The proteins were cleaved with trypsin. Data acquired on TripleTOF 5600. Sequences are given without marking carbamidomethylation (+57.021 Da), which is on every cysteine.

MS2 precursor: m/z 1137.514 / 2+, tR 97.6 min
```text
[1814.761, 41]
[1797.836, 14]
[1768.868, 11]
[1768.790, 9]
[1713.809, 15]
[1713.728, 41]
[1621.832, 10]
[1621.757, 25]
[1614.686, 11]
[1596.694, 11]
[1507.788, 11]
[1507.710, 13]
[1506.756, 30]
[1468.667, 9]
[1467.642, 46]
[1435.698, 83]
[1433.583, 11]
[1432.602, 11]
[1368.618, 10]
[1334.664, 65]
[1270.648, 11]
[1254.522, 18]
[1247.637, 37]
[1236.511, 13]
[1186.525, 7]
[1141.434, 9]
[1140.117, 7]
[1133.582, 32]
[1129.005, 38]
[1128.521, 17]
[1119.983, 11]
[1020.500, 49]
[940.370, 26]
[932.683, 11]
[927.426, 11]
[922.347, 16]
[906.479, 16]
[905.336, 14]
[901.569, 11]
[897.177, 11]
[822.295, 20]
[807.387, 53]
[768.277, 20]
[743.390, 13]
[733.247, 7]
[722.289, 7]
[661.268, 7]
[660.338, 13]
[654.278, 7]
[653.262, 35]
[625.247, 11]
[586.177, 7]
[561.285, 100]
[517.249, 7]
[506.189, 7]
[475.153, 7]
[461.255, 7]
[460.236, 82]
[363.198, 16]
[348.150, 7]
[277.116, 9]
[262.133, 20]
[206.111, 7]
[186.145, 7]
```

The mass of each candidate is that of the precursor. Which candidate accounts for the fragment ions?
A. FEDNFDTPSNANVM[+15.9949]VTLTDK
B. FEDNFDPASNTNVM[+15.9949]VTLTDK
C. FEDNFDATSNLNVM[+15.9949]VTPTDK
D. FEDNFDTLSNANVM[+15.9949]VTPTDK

C

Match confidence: 99%
Peak labels: 460.236: y(4) | 561.285: y(5) | 807.387: y(7) | 1020.500: y(9) | 1133.582: y(10) | 1247.637: y(11) | 1334.664: y(12) | 1435.698: y(13) | 1506.756: y(14) | 1621.757: y(15) | 1768.868: y(16) | 277.116: b(2) | 506.189: b(4) | 653.262: b(5) | 768.277: b(6) | 940.370: b(8) | 1141.434: b(10) | 1254.522: b(11) | 1467.642: b(13) | 1614.686: b(14) | 1713.728: b(15) | 1814.761: b(16) | 743.390: y(7)-CH4SO | 822.295: b(7)-NH3 | 922.347: b(8)-H2O | 1236.511: b(11)-H2O | 1596.694: b(14)-H2O | 1128.521: precursor-H2O^2 | 1129.005: precursor-NH3^2